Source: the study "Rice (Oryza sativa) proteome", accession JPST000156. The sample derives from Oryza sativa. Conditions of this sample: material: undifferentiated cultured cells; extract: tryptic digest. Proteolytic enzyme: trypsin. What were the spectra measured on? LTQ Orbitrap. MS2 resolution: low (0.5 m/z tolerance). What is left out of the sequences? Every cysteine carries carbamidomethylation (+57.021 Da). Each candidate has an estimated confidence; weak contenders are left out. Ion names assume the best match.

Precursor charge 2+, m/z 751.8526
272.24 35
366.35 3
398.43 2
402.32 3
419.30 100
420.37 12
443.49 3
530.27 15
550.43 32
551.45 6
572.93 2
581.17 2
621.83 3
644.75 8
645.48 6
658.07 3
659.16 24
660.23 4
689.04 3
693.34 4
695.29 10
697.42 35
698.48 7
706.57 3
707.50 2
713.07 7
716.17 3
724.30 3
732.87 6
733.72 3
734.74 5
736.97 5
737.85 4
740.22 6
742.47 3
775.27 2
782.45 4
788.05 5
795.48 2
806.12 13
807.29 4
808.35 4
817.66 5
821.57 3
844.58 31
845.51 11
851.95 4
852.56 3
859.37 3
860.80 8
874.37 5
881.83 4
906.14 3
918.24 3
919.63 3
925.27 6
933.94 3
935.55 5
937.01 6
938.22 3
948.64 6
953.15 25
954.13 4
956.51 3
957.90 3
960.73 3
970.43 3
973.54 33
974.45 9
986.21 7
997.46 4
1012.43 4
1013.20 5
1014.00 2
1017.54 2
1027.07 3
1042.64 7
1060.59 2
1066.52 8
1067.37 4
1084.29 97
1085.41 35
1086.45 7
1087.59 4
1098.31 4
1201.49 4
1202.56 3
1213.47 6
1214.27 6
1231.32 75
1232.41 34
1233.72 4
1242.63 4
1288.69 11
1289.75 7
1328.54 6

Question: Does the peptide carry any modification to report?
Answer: No modification to report.

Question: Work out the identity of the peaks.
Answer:
272.24 → y2 +PR
419.30 → y3 +F
550.43 → y4 +M
697.42 → y5 +F
844.58 → y6 +F
973.54 → y7 +E
1288.69 → y10 +SDL
644.75 → y10²⁺
530.27 → b5
659.16 → b6 +E
806.12 → b7 +F
1084.29 → b9 +FM
1231.32 → b10 +F
1328.54 → b11 +P
402.32 → y3-NH3
956.51 → y7-NH3
935.55 → b8-H2O
1066.52 → b9-H2O
1213.47 → b10-H2O
420.37 → y3 iso1
551.45 → y4 iso1
660.23 → b6 iso1
698.48 → y5 iso1
807.29 → b7 iso1
845.51 → y6 iso1
974.45 → y7 iso1
1067.37 → b9-H2O iso1
1085.41 → b9 iso1
1232.41 → b10 iso1
1289.75 → y10 iso1

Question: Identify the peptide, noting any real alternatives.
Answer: {"DVSDLEFFMFPR": 0.99}

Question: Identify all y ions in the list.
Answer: y2, y3, y4, y5, y6, y7 and y10.

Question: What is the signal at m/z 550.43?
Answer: Identity of m/z 550.43: y4 - the last 4 residues (MFPR), charge 1+.

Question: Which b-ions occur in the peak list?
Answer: b5, b6, b7, b9, b10 and b11.